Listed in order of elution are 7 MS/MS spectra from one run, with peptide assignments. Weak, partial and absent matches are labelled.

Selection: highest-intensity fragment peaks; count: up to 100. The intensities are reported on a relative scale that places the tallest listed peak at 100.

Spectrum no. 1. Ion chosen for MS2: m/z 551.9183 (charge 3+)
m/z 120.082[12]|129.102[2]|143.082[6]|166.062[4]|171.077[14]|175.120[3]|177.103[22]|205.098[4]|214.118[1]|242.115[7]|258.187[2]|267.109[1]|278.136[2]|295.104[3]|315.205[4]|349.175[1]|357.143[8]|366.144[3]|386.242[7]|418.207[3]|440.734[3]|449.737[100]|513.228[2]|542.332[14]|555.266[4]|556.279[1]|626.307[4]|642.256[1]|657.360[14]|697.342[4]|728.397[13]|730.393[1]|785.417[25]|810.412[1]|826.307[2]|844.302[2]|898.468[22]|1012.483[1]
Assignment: (+27.99)-HEAFESDLAAHQDR
Estimated confidence: 75%
Measured neutral mass: 1652.733 Da
Fragment ions: [(120.082, "imm. F"), (166.062, "b1+"), (626.307, "y5+"), (697.342, "y6+"), (555.266, "y4+"), (295.104, "b2+"), (418.207, "y3+"), (175.120, "y1+"), (366.144, "b3+"), (844.302, "b7+"), (278.136, "y4++"), (826.307, "b7-H2O+"), (1012.483, "y9+"), (642.256, "b5+"), (267.109, "a2+"), (349.175, "y6++")]

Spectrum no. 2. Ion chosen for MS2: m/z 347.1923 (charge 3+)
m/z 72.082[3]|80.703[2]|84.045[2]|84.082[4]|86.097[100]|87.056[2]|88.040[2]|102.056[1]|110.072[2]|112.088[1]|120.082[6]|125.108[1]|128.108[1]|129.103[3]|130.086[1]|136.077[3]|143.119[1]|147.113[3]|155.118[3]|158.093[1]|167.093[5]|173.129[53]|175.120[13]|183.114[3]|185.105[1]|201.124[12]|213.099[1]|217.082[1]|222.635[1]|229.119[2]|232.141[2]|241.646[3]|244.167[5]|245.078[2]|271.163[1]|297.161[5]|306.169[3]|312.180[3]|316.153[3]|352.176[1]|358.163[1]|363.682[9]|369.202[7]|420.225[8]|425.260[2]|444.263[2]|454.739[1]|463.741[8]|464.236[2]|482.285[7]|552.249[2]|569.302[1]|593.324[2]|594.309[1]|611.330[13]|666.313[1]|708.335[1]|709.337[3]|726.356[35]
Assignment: LSLDELH(+57.02)R
Estimated confidence: 75%
Measured neutral mass: 1038.555 Da
Fragment ions: [(86.097, "imm. L/I"), (173.129, "a2+"), (726.356, "y5+"), (175.120, "y1+"), (611.330, "y4+"), (201.124, "b2+"), (363.682, "y5++"), (420.225, "y6++"), (463.741, "y7++"), (482.285, "y3+"), (369.202, "y2+"), (297.161, "y4-H2O++"), (316.153, "internal SLD"), (709.337, "y5-NH3+"), (306.169, "y4++"), (241.646, "y3++"), (183.114, "b2-H2O+"), (229.119, "internal LD"), (245.078, "internal DE"), (593.324, "y4-H2O+"), (552.249, "internal DELH(+57.02)"), (110.072, "imm. H"), (84.045, "imm. E-H2O"), (88.040, "imm. D"), (102.056, "imm. E"), (158.093, "y1-NH3+"), (358.163, "internal LDE"), (112.088, "imm. R-NH3"), (454.739, "y7-H2O++"), (185.105, "y2++"), (594.309, "y4-NH3+"), (352.176, "y2-NH3+"), (217.082, "internal DE-CO")]

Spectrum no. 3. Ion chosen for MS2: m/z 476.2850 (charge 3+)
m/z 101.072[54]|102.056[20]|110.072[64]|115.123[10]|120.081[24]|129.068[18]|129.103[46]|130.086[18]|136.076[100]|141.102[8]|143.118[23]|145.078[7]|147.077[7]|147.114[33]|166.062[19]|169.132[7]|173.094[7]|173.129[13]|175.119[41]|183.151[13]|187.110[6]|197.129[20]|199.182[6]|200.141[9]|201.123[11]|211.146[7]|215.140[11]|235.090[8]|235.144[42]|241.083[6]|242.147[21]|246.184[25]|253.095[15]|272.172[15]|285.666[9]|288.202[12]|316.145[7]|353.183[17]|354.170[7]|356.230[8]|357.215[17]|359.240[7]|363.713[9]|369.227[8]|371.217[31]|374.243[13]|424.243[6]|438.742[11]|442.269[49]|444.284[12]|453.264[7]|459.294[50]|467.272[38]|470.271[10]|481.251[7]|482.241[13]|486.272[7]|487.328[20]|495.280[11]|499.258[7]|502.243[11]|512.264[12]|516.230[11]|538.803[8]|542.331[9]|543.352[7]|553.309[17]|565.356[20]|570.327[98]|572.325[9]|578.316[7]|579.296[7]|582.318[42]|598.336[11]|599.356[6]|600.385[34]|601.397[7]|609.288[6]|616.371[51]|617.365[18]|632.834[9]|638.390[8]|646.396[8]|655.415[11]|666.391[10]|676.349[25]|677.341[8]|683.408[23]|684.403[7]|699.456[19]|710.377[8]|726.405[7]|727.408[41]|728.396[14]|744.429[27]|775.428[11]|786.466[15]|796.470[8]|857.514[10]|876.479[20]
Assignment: K(+14.02)VEAQLQELQVK
Estimated confidence: 70%
Other contenders: KVE(+14.02)AQLQELQVK, 20%
The peaks do not settle the modification site.
Protein match: Myosin-9 (MYH9, P35579)
Position in protein: 1249-1260
Measured neutral mass: 1425.833 Da
Fragment ions (top candidate): [(570.327, "b5+"), (101.072, "imm. Q"), (616.371, "y5+"), (442.269, "b4+"), (129.103, "y1-H2O+"), (727.408, "y6-NH3+"), (147.114, "y1+"), (744.429, "y6+"), (246.184, "y2+"), (683.408, "b6+"), (102.056, "imm. E"), (487.328, "y4+"), (130.086, "y1-NH3+"), (357.215, "y3-NH3+"), (374.243, "y3+"), (655.415, "a6+"), (857.514, "y7+"), (666.391, "b6-NH3+"), (115.123, "a1+"), (363.713, "y6-H2O++"), (285.666, "b5++"), (542.331, "a5+"), (356.230, "y3-H2O+"), (499.258, "internal QLQE")]

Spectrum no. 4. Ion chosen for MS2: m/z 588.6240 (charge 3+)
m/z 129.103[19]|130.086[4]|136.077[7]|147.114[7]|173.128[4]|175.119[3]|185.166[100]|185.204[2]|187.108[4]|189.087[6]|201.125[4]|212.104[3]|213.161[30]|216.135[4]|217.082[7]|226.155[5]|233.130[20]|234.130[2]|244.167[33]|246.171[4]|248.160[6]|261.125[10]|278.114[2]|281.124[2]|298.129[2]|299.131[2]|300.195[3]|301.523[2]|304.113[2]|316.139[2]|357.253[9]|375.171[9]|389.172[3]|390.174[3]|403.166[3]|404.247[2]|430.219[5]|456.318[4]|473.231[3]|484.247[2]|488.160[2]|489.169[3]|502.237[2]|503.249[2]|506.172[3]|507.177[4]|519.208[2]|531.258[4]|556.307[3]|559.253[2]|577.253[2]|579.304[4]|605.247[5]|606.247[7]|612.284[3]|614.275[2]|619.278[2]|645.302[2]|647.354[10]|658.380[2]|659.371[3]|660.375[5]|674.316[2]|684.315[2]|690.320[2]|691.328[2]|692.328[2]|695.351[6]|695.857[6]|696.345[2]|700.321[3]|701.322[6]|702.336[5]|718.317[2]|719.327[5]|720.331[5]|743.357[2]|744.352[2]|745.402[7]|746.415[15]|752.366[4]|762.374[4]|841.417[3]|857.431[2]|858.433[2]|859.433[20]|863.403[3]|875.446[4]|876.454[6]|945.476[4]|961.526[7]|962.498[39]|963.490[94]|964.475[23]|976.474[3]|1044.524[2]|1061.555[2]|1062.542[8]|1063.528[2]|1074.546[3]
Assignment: PYNPSMSKPDGWGVTK
Estimated confidence: 99%
Matched intensity: 21%
Bond coverage: 10 of 15
Protein match: Betaine--homocysteine S-methyltransferase 1 (BHMT, Q93088)
Position in protein: 362-377
Measured neutral mass: 1762.850 Da
Fragment ions: [(233.130, "a2+"), (859.433, "y8+"), (129.103, "y1-H2O+"), (261.125, "b2+"), (647.354, "y6+"), (375.171, "b3+"), (136.077, "imm. Y"), (147.114, "y1+"), (695.857, "y13++ M+1"), (248.160, "y2+"), (695.351, "y13++"), (430.219, "y8++"), (762.374, "y7+"), (531.258, "a5+"), (752.366, "y14++"), (130.086, "y1-NH3+"), (1074.546, "y10+"), (700.321, "b13-H2O++"), (841.417, "y8-H2O+"), (559.253, "b5+"), (404.247, "y4+"), (743.357, "y14-H2O++")]

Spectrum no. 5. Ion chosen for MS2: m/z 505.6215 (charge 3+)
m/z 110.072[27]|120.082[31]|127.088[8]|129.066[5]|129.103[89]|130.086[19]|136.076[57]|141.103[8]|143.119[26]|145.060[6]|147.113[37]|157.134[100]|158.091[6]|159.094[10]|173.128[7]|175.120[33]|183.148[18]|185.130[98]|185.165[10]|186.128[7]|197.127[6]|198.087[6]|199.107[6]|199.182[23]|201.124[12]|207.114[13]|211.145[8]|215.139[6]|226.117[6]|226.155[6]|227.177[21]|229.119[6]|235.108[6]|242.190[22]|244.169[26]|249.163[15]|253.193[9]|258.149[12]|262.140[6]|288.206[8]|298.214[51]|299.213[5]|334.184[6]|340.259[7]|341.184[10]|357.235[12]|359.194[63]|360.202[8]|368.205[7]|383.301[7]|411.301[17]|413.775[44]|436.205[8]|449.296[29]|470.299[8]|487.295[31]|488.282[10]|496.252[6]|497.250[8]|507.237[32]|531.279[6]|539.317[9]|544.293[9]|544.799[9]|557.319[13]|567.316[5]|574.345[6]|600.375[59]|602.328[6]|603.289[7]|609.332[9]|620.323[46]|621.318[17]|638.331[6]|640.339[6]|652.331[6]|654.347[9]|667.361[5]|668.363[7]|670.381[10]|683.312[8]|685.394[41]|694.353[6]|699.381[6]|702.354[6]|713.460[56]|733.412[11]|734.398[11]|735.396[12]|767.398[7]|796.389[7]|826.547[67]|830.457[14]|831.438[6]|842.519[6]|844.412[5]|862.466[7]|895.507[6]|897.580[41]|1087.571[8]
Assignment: K(+14.02)VDLSQPLIATC(+57.02)R
Estimated confidence: 25%
Other contenders: KVD(+14.02)LSQPLIATC(+57.02)R, 10%
The peaks do not settle the modification site.
Measured neutral mass: 1513.843 Da
Fragment ions (top candidate): [(620.323, "y5+"), (685.394, "b6+"), (175.120, "y1+"), (507.237, "y4+"), (242.190, "b2+"), (830.457, "y7+"), (557.319, "b5+"), (733.412, "y6+"), (539.317, "b5-H2O+"), (470.299, "b4+"), (436.205, "y3+"), (603.289, "y5-NH3+"), (668.363, "b6-NH3+"), (158.091, "y1-NH3+"), (895.507, "b8+")]

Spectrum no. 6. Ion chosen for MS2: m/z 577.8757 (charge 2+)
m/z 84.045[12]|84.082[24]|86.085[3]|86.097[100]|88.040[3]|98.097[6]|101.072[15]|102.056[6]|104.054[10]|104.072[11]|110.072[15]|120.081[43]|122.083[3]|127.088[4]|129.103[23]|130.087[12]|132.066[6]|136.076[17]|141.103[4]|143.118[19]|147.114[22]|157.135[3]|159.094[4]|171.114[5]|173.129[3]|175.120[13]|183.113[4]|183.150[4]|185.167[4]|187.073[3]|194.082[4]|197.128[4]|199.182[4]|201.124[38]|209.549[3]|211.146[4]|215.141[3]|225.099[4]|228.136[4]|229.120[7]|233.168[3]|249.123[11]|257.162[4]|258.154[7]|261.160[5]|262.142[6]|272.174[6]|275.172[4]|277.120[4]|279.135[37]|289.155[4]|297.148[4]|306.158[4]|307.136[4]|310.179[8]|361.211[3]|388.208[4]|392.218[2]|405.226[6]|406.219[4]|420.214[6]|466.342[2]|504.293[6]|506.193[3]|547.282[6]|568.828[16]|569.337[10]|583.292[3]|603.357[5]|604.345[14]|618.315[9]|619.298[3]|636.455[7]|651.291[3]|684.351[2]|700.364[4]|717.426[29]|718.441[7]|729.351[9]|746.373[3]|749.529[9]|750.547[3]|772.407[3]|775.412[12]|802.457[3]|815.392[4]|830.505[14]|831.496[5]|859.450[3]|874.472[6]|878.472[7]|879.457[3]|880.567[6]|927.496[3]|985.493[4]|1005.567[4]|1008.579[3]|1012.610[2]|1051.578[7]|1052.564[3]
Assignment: K(+14.02)PIIGILMQK
Estimated confidence: 60%
Measured neutral mass: 1153.737 Da
Fragment ions: [(86.097, "imm. L/I"), (84.082, "imm. K-NH3"), (129.103, "y1-H2O+"), (147.114, "y1+"), (101.072, "imm. Q"), (84.045, "imm. Q-NH3"), (130.087, "y1-NH3+"), (104.054, "imm. M"), (749.529, "b7+"), (636.455, "b6+"), (880.567, "b8+"), (275.172, "y2+"), (406.219, "y3+"), (257.162, "y2-H2O+"), (1012.610, "y9+"), (466.342, "b4+")]

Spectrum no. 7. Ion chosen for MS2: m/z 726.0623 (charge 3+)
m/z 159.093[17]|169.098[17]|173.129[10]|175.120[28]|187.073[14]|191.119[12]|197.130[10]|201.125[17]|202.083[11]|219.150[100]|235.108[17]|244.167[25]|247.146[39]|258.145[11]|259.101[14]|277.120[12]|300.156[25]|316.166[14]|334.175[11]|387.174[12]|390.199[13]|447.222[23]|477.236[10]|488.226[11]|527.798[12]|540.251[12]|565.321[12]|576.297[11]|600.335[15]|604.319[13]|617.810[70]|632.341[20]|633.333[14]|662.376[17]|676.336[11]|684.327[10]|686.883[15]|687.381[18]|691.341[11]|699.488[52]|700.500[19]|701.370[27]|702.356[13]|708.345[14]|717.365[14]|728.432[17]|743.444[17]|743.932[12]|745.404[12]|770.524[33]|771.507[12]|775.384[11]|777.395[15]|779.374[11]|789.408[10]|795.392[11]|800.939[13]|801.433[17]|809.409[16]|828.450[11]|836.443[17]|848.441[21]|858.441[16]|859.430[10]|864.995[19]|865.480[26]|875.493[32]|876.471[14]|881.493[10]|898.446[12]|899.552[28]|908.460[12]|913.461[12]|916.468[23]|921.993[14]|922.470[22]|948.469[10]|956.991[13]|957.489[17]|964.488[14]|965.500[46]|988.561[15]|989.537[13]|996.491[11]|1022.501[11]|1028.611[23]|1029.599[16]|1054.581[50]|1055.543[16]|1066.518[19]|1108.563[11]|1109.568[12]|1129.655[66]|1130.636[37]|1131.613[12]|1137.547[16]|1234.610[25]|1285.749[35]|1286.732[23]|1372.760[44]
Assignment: VFSNGADLSGVTEEAPLK(+14.02)LSK
Estimated confidence: 75%
Other contenders: VFSNGADLSGVTEEAPLKLSK(+14.02), 10%
The peaks do not settle the modification site.
Protein match: Alpha-1-antitrypsin (SERPINA1, P01009)
Position in protein: 335-355
Measured neutral mass: 2175.165 Da
Fragment ions (top candidate): [(219.150, "a2+"), (1129.655, "y10+"), (699.488, "y6+"), (965.500, "y19++"), (1372.760, "y13+"), (247.146, "b2+"), (1285.749, "y12+"), (770.524, "y7+"), (899.552, "y8+"), (300.156, "internal ADL"), (1028.611, "y9+"), (687.381, "y13++ M+1"), (743.444, "y14++"), (957.489, "y19-NH3++ M+1"), (686.883, "y13++"), (259.101, "internal SNG"), (316.166, "b3-H2O+"), (921.993, "y18++"), (800.939, "y15++"), (956.991, "y19-NH3++"), (565.321, "y10++"), (258.145, "internal LSG"), (334.175, "b3+")]

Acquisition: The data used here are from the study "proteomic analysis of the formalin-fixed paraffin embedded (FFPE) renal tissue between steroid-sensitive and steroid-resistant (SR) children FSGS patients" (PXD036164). Organism: Homo sapiens. The sample: material: kidney biopsy, formalin-fixed paraffin-embedded; clinical group: focal segmental glomerulosclerosis (children). Digestion protease: trypsin. These are HCD spectra acquired on Q Exactive HF.